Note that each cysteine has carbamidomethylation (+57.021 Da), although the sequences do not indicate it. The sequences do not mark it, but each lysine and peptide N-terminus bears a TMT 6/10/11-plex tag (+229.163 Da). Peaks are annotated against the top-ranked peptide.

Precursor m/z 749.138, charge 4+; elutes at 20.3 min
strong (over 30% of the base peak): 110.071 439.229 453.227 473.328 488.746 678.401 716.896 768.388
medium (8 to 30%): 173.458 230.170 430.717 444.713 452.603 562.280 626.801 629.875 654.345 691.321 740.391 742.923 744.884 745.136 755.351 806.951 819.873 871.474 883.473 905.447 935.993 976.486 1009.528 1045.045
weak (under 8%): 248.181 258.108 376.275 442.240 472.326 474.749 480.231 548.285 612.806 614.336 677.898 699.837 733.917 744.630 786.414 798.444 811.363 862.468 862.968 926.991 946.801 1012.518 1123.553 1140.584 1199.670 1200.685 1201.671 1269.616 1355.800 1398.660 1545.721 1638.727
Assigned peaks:
- y1, 376.275
- y2, 473.328
- y7++, 629.875
- y8, 1355.800
- y8++, 678.401
- y8+++, 452.603
- y9++, 742.923
- y10++, 806.951
- y11++, 871.474
- y12++, 935.993
- y13++, 1009.528
- y14++, 1045.045
- b3, 654.345
- b4, 768.388
- b5, 905.447
- b5++, 453.227
- b6, 976.486
- b6++, 488.746
- b7, 1123.553
- b7++, 562.280
- b8++, 626.801
- b9++, 691.321
- b10++, 755.351
- b11, 1638.727
- b11++, 819.873
- y9-H2O++, 733.917
- y10-NH3++, 798.444
- y11-H2O++, 862.468
- y12-H2O++, 926.991
- b5-NH3++, 444.713
- b6-NH3++, 480.231
- b11-NH3++, 811.363
- a4, 740.391
- parent-H2O++++, 744.630
- parent-NH3++++, 744.884
- EQ internal, 258.108
- PEKSD internal, 786.414
- PPEKSD internal, 883.473
- H immonium, 110.071
- tag ion, 230.170
- parent-NH3++++ isotope, 745.136
- y11-H2O++ isotope, 862.968
Ranked matches:
1. FYNNHAFEEQEPPEKSDPK (99%)
Mods: only the fixed ones
Elemental formula: C127[13C]12H204N29[15N]3O41
Calculated mass: 2992.5175 Da
Matched intensity: 78%
Cleavages seen: 12 of 18
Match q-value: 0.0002
From protein: Sperm surface protein Sp17 (SPA17, Q15506)
Protein positions: 68-86
Taxon: Homo sapiens
Precursor neutral mass: 2992.523 Da

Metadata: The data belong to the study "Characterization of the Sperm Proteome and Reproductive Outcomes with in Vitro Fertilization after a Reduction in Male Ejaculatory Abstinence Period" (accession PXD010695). In terms of species, the sample is from Homo sapiens. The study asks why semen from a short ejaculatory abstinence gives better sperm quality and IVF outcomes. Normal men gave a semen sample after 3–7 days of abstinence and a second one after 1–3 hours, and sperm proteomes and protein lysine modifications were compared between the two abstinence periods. Experimental condition: material: sperm from semen; clinical group: normal. Proteolytic enzyme: trypsin. Spectra were recorded on Orbitrap Fusion using HCD fragmentation.